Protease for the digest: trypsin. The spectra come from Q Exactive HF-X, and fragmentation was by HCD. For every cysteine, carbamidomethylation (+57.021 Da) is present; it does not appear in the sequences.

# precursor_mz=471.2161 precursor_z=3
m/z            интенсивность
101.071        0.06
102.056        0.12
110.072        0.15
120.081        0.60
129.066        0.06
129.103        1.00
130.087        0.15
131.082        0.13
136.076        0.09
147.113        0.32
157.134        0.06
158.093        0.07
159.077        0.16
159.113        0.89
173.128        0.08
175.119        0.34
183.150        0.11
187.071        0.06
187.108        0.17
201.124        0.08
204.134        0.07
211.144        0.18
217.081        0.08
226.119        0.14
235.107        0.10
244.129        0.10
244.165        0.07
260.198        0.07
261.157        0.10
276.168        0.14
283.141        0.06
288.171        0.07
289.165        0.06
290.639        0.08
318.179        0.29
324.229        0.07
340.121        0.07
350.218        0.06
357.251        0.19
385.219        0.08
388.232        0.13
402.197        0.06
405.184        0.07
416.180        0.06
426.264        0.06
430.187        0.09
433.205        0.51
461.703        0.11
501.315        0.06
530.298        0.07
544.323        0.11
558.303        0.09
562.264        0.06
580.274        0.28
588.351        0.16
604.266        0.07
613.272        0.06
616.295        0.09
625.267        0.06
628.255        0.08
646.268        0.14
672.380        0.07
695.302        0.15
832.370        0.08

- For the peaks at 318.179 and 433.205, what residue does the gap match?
  A difference of 115.026 is observed; it matches asparagine (N) with deamidation, residue mass 115.027.

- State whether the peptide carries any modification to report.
  Yes. What should be reported: deamidation on N10.

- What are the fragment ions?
  102.056 imm. E, 120.081 imm. F, 129.103 y1-H2O, 130.087 y1-NH3, 131.082 y2++, 147.113 y1, 159.077 int. GE-CO, 159.113 a2, 187.071 int. GE, 187.108 b2, 217.081 int. TD, 244.129 b5++, 261.157 y2, 290.639 y5++, 318.179 y3, 416.180 y4-NH3, 433.205 y4, 580.274 y5, 604.266 y11-H2O++, 613.272 y11++, 616.295 b6, 695.302 y6, 832.370 b8

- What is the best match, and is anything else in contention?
  * SVKDGETDFN[Deamidated]GNK | almost certain